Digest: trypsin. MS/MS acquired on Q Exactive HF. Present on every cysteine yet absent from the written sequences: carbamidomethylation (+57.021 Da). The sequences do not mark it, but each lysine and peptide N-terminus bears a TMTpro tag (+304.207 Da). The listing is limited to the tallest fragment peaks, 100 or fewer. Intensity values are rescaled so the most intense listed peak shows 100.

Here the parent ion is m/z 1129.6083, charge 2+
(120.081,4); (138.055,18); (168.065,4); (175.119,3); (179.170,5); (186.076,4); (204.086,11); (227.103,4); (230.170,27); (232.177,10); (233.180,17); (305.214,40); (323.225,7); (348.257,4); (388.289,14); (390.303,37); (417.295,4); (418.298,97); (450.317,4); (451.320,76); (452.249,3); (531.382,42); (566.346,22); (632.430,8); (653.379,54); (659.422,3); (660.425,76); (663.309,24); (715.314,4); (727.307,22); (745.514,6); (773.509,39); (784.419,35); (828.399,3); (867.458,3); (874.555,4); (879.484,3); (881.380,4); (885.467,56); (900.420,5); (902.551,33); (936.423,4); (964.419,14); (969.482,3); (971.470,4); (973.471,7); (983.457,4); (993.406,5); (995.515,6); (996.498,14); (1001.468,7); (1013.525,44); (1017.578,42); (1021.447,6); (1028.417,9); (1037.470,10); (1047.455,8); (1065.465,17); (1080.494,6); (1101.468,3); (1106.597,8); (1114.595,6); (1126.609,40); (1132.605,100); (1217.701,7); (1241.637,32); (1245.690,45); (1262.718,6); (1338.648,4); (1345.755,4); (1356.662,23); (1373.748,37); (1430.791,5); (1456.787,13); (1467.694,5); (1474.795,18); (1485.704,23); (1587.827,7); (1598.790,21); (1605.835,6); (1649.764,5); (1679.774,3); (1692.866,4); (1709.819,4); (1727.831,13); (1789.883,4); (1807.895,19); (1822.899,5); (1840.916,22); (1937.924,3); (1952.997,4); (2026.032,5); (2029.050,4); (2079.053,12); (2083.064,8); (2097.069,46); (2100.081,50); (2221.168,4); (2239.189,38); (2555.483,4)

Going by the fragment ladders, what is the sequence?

The precursor ion at m/z 1129.6083 carries charge 2+, so its neutral mass is 2257.202 Da.

The y series goes from the C-terminus, and its starting value is water plus a proton (19.018):
y1 451.320: +432.302 = K(+304.21)
y2 566.346: +115.026 = D
y3 653.379: +87.033 = S
y4 784.419: +131.040 = M
y5 885.467: +101.048 = T
y6 1013.525: +128.058 = Q
y7 1126.609: +113.084 = L/I
y8 1241.637: +115.028 = D
y9 1356.662: +115.025 = D
y10 1485.704: +129.042 = E
y11 1598.790: +113.086 = L/I
y12 1727.831: +129.041 = E
y13 1840.916: +113.085 = L/I
From: last y ion; to: whole peptide (MH+); difference: 417.29 = L/I with the terminal +304.21

b ladder, starting at 1.007 for a proton, read from the N-terminus:
b1 418.298: +417.291 = L/I with the terminal +304.21
b2 531.382: +113.084 = L/I
b3 660.425: +129.043 = E
b4 773.509: +113.084 = L/I
b5 902.551: +129.042 = E
b6 1017.578: +115.027 = D
b7 1132.605: +115.027 = D
b8 1245.690: +113.085 = L/I
b9 1373.748: +128.058 = Q
b10 1474.795: +101.047 = T
b11 1605.835: +131.040 = M
b12 1692.866: +87.031 = S
b13 1807.895: +115.029 = D
Taking water and the last b ion from MH+ leaves 432.30 = K(+304.21)

The spectrum matches ILELEDDIQTMSDK, whose calculated mass is 2257.201 Da. Note that the steps do not separate L from I.

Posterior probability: 99%
What each peak is: b7 1132.61; b1 418.30; b3 660.43; y1 451.32; y5 885.47; y3 653.38; b8 1245.69; y6 1013.53; b2 531.38; b6 1017.58; y7 1126.61; intact tag 305.21; b4 773.51; b9 1373.75; a1 390.30; y4 784.42; b5 902.55; y8 1241.64; y10 1485.70; y9 1356.66; y13 1840.92; y2 566.35; y11 1598.79; b13 1807.90; b10 1474.80; y6-NH3 996.50; b10-H2O 1456.79; y12 1727.83; a3 632.43; a8 1217.70; b11-H2O 1587.83; b11 1605.84; y6-H2O 995.52; b7-H2O 1114.60; a4 745.51; y10-H2O 1467.69; y13-H2O 1822.90; a9 1345.76; y12-H2O 1709.82; b12 1692.87; y9-H2O 1338.65; b13-H2O 1789.88; a5 874.56; y5-H2O 867.46